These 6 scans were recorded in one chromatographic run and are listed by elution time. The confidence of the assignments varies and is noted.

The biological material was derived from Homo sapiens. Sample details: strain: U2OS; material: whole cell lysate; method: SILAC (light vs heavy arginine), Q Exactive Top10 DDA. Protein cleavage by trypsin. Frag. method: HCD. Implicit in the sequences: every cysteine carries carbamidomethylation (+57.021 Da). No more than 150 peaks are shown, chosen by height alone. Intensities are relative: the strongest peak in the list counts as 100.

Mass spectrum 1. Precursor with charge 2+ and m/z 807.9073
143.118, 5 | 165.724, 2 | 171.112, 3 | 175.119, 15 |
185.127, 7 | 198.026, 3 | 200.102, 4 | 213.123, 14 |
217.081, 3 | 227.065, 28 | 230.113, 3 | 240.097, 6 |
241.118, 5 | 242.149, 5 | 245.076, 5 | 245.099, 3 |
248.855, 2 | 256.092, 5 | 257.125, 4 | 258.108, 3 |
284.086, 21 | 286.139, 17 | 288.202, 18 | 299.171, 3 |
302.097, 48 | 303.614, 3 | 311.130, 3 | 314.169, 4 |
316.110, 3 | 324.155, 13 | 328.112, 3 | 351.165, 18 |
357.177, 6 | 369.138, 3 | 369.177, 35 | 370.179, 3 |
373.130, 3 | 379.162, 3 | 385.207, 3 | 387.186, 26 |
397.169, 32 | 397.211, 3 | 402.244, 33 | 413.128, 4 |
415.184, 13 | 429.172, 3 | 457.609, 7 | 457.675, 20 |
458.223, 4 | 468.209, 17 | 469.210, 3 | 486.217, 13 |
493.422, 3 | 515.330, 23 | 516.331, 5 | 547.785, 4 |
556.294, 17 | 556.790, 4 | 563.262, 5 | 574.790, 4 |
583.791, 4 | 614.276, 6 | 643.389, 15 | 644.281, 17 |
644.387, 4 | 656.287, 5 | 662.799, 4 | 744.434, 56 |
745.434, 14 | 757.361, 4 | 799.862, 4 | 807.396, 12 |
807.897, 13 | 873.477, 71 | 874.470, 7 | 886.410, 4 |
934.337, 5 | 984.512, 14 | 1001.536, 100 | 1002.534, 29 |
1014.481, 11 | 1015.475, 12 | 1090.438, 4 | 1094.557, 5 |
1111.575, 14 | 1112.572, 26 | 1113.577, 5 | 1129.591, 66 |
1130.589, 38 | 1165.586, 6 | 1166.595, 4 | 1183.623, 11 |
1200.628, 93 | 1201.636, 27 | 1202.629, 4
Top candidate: EDGLAQQQ(+0.98)TQLNLR
Confidence in the match: 0.99
Theoretical neutral mass: 1613.8009 Da
Precursor neutral mass: 1613.800 Da
Peak assignments: 143.118 internal GL-CO, 171.112 internal GL, 175.119 y1, 185.127 internal LA, 200.102 internal AQ, 217.081 a2, 227.065 b2-H2O, 230.113 internal TQ, 242.149 internal QL, 245.076 b2, 257.125 internal QQ, 258.108 internal QQ(+0.98), 284.086 b3-H2O, 286.139 internal DGL, 288.202 y2, 302.097 b3, 357.177 internal DGLA, 387.186 a4, 397.169 b4-H2O, 402.244 y3, 415.184 b4, 458.223 a5, 468.209 b5-H2O, 469.210 b5-H2O M+1, 486.217 b5, 515.330 y4, 516.331 y4 M+1, 556.294 y9-H2O^2, 614.276 b6, 643.389 y5, 744.434 y6, 745.434 y6 M+1, 873.477 y7, 984.512 y8-NH3, 1001.536 y8, 1002.534 y8 M+1, 1111.575 y9-H2O, 1112.572 y9-NH3, 1113.577 y9-NH3 M+1, 1129.591 y9, 1130.589 y9 M+1, 1200.628 y10, 1201.636 y10 M+1, 1202.629 y10 M+2

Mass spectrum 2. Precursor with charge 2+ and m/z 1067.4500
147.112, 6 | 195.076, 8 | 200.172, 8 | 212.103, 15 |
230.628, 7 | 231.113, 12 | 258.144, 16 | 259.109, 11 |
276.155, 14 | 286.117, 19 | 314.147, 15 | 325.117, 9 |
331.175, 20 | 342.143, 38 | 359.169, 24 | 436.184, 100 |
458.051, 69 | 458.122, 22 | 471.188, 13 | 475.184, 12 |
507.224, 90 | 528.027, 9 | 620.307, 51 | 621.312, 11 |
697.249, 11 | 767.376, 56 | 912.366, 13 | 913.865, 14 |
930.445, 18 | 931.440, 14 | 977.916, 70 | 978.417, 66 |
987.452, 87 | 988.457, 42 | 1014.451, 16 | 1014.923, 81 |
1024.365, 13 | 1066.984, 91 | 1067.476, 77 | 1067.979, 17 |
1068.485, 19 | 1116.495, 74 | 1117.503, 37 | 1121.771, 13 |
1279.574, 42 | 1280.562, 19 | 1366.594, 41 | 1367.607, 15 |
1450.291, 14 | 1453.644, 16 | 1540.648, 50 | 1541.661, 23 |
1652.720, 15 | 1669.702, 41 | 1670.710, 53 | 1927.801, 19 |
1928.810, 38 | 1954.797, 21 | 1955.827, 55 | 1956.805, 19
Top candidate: (+42.01)-M(+15.99)QFESSSYEGYFLACEK
Confidence in the match: 0.90
Theoretical neutral mass: 2132.8707 Da
Precursor neutral mass: 2132.885 Da
Peak assignments: 147.112 y1, 258.144 y2-H2O, 276.155 y2, 436.184 y3, 507.224 y4, 620.307 y5, 621.312 y5 M+1, 767.376 y6, 930.445 y7, 931.440 y7 M+1, 987.452 y8, 988.457 y8 M+1, 1116.495 y9, 1117.503 y9 M+1, 1279.574 y10, 1366.594 y11, 1367.607 y11 M+1, 1453.644 y12, 1540.648 y13, 1541.661 y13 M+1, 1669.702 y14, 1670.710 y14 M+1, 1927.801 y16-NH3, 1928.810 y16-NH3 M+1

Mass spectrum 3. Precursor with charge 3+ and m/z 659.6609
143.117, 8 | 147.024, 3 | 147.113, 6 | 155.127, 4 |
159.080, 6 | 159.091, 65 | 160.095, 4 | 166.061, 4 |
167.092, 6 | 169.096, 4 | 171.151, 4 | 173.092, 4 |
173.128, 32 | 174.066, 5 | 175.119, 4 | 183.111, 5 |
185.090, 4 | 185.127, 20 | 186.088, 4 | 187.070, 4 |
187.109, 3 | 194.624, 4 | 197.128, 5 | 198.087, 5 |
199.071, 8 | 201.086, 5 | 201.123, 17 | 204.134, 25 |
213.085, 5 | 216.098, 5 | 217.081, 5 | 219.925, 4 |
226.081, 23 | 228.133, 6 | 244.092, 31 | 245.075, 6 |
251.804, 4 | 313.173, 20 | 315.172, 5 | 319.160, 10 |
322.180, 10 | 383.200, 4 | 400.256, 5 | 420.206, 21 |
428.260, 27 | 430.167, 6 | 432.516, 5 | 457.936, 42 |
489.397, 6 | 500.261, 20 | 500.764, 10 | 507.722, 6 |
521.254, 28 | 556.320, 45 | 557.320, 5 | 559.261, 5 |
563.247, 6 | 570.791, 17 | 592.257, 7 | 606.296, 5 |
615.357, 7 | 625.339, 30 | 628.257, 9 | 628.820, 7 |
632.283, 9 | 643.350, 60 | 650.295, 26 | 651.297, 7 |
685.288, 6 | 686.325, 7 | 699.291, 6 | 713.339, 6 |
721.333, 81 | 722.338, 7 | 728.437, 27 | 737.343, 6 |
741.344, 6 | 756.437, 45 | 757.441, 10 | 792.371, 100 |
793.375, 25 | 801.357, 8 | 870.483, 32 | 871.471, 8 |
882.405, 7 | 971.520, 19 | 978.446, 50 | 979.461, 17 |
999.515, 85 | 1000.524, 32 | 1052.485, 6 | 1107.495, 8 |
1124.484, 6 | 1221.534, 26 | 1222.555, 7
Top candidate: RSALQSINEWAAQ(+0.98)TTDGK
Confidence in the match: 0.99
Theoretical neutral mass: 1975.9599 Da
Precursor neutral mass: 1975.961 Da
Peak assignments: 147.113 y1, 159.091 Imm-W, 160.095 Imm-W M+1, 173.092 internal AQ(+0.98)-CO, 173.128 internal SI-CO, 183.111 internal SI-H2O, 185.127 internal AL, 187.109 y2-NH3, 198.087 internal QS-H2O, 199.071 internal TD-H2O, 201.086 internal AQ(+0.98), 201.123 internal SI, 204.134 y2, 216.098 internal QS, 217.081 internal TD, 226.081 internal NE-H2O, 228.133 internal IN, 244.092 internal NE, 313.173 b6-H2O^2, 315.172 b3, 319.160 y3, 322.180 b6^2, 420.206 y4, 428.260 b4, 430.167 internal NEW, 500.261 b9^2, 500.764 b9^2 M+1, 521.254 y5, 556.320 b5, 557.320 b5 M+1, 615.357 a6, 625.339 b6-H2O, 628.820 b11^2, 632.283 y6-H2O, 643.350 b6, 650.295 y6, 651.297 y6 M+1, 721.333 y7, 722.338 y7 M+1, 728.437 a7, 756.437 b7, 757.441 b7 M+1, 792.371 y8, 793.375 y8 M+1, 870.483 b8, 971.520 a9, 978.446 y9, 999.515 b9, 1000.524 b9 M+1, 1107.495 y10, 1221.534 y11

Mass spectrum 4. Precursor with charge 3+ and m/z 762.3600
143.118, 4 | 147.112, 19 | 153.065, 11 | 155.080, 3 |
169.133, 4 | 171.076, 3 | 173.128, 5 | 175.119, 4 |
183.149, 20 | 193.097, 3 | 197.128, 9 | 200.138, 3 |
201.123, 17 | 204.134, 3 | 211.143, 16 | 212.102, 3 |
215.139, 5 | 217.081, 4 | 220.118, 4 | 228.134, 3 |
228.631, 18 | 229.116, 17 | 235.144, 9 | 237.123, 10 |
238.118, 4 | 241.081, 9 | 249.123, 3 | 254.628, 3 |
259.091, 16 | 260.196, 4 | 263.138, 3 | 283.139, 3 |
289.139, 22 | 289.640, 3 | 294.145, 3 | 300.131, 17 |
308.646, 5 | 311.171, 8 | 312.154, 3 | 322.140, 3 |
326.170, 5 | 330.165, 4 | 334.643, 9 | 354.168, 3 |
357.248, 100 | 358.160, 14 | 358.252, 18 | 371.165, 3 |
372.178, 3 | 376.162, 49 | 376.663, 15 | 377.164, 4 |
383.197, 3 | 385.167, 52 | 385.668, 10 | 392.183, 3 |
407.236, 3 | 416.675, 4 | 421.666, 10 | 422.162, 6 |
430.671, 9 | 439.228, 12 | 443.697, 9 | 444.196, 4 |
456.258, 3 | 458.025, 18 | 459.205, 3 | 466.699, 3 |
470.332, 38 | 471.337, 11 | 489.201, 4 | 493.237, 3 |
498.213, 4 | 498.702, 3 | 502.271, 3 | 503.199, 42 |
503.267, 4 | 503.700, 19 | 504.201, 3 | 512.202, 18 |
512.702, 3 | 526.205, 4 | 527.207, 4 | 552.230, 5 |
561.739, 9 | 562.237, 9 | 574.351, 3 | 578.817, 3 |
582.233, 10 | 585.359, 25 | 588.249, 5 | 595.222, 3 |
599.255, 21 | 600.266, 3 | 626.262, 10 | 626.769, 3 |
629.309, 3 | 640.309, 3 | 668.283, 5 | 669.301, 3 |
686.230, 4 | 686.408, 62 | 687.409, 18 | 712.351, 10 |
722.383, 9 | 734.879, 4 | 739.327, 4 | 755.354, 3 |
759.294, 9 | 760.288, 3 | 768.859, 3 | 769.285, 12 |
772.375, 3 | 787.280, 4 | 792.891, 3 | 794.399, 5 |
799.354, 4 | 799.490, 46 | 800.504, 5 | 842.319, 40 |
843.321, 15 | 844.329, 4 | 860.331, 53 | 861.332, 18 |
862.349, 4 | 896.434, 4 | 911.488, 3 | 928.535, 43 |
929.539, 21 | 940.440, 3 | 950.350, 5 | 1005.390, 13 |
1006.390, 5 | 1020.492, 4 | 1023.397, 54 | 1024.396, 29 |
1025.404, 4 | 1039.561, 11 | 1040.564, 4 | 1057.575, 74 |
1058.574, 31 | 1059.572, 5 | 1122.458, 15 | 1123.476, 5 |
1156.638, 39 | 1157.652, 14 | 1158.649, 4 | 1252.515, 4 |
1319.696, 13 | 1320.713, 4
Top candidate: (+42.01)-M(+15.99)VQQCCTYVEEITDLPIK
Confidence in the match: 0.90
Theoretical neutral mass: 2284.0425 Da
Precursor neutral mass: 2284.058 Da
Peak assignments: 147.112 y1, 260.196 y2, 312.154 internal ITD-H2O, 326.170 internal DLP, 330.165 internal ITD, 354.168 internal EEI-H2O, 357.248 y3, 358.160 internal VEE, 358.252 y3 M+1, 372.178 internal EEI, 392.183 internal YVE, 456.258 y8-NH3^2, 459.205 internal EITD, 470.332 y4, 471.337 y4 M+1, 585.359 y5, 686.408 y6, 687.409 y6 M+1, 799.490 y7, 928.535 y8, 929.539 y8 M+1, 1039.561 y9-H2O, 1040.564 y9-H2O M+1, 1057.575 y9, 1058.574 y9 M+1, 1059.572 y9 M+2, 1156.638 y10, 1319.696 y11

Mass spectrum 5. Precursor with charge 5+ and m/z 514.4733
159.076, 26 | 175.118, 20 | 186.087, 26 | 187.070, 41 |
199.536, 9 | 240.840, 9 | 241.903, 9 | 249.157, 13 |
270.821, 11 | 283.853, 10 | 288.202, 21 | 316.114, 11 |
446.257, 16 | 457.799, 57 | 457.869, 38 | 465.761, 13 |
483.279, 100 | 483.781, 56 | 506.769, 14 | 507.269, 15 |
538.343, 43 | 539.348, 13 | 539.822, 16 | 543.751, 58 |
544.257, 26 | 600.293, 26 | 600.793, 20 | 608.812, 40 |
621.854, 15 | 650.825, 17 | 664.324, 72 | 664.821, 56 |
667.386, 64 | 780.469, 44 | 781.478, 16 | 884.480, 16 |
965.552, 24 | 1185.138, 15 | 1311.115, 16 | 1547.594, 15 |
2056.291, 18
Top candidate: DAEPRPPHGELQYLGQIQ(+0.98)HILR
Confidence in the match: 0.99
Theoretical neutral mass: 2567.3245 Da
Precursor neutral mass: 2567.330 Da
Peak assignments: 159.076 a2, 175.118 y1, 186.087 internal GQ, 187.070 b2, 288.202 y2, 316.114 b3, 446.257 y7-NH3^2, 483.279 y8^2, 483.781 y8^2 M+1, 538.343 y4, 539.348 y4 M+1, 539.822 y9^2, 543.751 b10^2, 544.257 b10^2 M+1, 600.293 b11^2, 600.793 b11^2 M+1, 664.324 b12^2, 664.821 b12^2 M+1, 667.386 y5, 780.469 y6, 781.478 y6 M+1, 965.552 y8

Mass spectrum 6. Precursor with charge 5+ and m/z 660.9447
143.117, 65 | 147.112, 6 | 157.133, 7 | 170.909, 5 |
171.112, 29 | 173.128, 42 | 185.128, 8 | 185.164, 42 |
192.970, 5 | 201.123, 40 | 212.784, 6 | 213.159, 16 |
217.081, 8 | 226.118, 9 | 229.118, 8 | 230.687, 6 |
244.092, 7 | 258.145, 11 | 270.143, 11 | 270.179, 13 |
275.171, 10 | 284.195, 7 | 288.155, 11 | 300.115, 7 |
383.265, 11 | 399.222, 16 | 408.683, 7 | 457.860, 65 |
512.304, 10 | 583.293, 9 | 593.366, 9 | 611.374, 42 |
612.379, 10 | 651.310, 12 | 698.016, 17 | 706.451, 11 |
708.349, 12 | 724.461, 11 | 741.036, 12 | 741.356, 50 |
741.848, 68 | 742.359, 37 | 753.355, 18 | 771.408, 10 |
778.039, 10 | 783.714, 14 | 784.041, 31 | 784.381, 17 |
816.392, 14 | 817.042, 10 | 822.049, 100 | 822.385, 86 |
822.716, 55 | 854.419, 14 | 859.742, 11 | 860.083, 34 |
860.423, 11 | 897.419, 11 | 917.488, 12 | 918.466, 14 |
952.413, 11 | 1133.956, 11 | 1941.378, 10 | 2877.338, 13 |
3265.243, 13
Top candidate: LVGILDILDEENRLPQPSDQHFTSAVHQ(+0.98)K
Confidence in the match: 0.30
Lower-ranked matches: LVGILDILDEENRLPQPSDQ(+0.98)HFTSAVHQK [0.25]; LVGILDILDEENRLPQ(+0.98)PSDQHFTSAVHQK [0.20]; LVGILDILDEENRLPQPSDQHFTSAVHQK isolated at M+1 [0.15]
Precursor neutral mass: 3299.687 Da
Peak assignments (top candidate): 147.112 y1, 185.164 a2, 213.159 b2, 258.145 y2-H2O, 270.179 b3, 284.195 internal GIL, 300.115 internal PSD, 383.265 b4, 399.222 internal GILD, 583.293 y10-H2O^2, 593.366 b6-H2O, 611.374 b6, 612.379 b6 M+1, 706.451 b7-H2O, 724.461 b7, 741.848 y13^2, 771.408 y7, 783.714 y20^3, 822.049 y21^3, 822.385 y21^3 M+1, 822.716 y21^3 M+2, 854.419 y15^2, 859.742 y22^3, 918.466 y8